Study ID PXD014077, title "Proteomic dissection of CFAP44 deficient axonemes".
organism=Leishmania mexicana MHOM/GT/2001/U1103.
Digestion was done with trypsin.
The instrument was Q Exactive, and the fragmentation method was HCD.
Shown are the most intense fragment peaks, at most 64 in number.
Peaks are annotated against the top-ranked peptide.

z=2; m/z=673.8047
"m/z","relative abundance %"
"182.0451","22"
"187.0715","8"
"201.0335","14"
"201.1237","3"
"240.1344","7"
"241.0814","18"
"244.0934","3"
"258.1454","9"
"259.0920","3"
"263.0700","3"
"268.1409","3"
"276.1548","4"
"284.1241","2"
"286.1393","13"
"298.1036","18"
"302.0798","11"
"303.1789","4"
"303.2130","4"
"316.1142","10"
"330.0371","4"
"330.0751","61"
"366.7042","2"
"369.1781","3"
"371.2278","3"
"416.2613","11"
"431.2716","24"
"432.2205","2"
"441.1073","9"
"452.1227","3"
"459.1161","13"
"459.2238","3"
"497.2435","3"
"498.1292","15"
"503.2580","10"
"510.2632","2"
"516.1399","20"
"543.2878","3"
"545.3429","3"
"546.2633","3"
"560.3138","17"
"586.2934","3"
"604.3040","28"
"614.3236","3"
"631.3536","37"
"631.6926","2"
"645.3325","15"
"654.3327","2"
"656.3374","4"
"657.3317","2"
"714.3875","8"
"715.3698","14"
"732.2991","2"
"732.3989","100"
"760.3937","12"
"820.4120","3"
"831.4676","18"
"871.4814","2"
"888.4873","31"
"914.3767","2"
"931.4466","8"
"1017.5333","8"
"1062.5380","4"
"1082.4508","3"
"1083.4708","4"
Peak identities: y2 +RK = 303.2130; y3 +Q = 431.2716; y4 +E = 560.3138; y5 +A = 631.3536; y6 +T = 732.3989; y6^2 = 366.7042; y7 +V = 831.4676; y8 +G = 888.4873; y9 +E = 1017.5333; b2 +C(+39.99)G = 201.0335; b3 +E = 330.0751; b4 +E = 459.1161; b5 +G = 516.1399; y4-NH3 = 543.2878; y5-NH3 = 614.3236; y6-H2O = 714.3875; y6-NH3 = 715.3698; b4-H2O = 441.1073; b5-H2O = 498.1292; a3 = 302.0798; int GE = 187.0715; int VT = 201.1237; int GVT-H2O = 240.1344; int EE-H2O = 241.0814; int GVT = 258.1454; int EE = 259.0920; int EGV = 286.1393; int GEE-H2O = 298.1036; int GEE = 316.1142
Best hit: C(+39.99)GEEGVTAEQRK
Reliability: 75%
Next best: none of these (25%)
Measured neutral mass: 1345.595 Da